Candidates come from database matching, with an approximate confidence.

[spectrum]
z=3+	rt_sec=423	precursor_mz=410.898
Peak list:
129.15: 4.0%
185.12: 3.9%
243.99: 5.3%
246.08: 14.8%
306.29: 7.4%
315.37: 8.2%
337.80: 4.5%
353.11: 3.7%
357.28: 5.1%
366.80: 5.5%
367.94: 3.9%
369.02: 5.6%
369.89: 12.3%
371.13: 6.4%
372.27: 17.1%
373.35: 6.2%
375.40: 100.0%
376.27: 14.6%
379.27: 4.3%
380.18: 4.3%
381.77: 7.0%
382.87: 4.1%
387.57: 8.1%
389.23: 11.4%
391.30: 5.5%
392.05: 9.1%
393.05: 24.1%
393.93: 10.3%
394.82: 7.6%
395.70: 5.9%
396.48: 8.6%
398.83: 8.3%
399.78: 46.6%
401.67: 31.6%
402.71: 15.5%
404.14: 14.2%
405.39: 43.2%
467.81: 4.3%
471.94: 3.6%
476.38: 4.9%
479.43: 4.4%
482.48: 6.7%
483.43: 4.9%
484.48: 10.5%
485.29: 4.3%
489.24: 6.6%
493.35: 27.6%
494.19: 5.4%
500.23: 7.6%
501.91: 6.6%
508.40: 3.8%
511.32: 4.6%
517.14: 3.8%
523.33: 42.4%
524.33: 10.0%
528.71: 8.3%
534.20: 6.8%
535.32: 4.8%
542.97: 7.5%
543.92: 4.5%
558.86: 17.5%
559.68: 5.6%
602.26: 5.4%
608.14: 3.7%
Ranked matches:
1. RSQKEINEVK (almost certain, 99%)
Formula: C51H91N17O18; Share of listed intensity explained: 30%; Bond coverage: 6 of 9; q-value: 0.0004; Taxon: Mus musculus; Measured neutral mass: 1229.672 Da
Assignments:
y2: 246.08
b5++: 315.37
b3: 372.27
b3 iso1: 373.35
y3: 375.40
y3 iso1: 376.27
b8-H2O++: 484.48
y4: 489.24
b8++: 493.35
b4: 500.23
y5: 602.26

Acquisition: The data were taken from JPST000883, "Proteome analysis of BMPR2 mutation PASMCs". Sample species: Mus musculus. Sample conditions: material: pulmonary artery smooth muscle cells; genotype: BMPR2 mutant, PERK conditional knockout; treatment: hypoxia. The digesting enzyme was trypsin. For these measurements the instrument was Orbitrap Fusion ETD. Fragment tolerance: 0.5 m/z.